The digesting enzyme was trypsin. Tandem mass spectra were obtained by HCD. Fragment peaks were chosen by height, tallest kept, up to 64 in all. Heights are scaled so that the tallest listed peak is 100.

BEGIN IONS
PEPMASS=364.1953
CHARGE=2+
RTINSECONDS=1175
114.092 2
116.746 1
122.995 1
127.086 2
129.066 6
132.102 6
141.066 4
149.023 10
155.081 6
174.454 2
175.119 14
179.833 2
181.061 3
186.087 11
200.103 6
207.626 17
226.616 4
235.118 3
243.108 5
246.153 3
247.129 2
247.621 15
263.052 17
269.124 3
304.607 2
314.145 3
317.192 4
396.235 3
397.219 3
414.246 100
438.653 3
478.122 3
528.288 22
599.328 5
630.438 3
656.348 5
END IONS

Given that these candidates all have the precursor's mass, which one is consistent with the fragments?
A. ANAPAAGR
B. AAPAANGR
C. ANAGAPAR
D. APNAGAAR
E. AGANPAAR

Option E. Matched b and y ions per candidate: 3 for A, 2 for B, 7 for C, 4 for D and 11 for E.

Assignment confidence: confident
Fragment assignments:
mz,ion
175.119,y1
246.153,y2
317.192,y3
414.246,y4
207.626,y4++
528.288,y5
599.328,y6
656.348,y7
129.066,b2
200.103,b3
314.145,b4
396.235,y4-H2O
397.219,y4-NH3
186.087,internal-AN
243.108,internal-GAN